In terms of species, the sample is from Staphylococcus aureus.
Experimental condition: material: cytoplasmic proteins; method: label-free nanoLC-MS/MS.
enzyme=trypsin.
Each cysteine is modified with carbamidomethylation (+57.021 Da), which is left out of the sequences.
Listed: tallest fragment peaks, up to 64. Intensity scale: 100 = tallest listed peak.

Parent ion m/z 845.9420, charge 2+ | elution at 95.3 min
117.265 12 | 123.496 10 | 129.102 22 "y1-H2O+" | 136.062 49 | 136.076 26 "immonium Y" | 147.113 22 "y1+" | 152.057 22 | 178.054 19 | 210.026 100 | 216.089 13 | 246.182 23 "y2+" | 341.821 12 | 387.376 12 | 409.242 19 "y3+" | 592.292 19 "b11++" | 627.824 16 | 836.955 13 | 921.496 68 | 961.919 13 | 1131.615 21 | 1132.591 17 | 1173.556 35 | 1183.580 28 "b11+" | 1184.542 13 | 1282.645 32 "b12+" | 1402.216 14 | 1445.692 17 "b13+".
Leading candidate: LRNVVDDNAADVYVK
Assignment confidence: 0.90
Elemental formula: C73H119N21O25
Error: +0.5 ppm
Bond coverage: 4 of 14
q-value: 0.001
Observed mass: 1689.869 Da
Residues the ladder does not order: L1-D11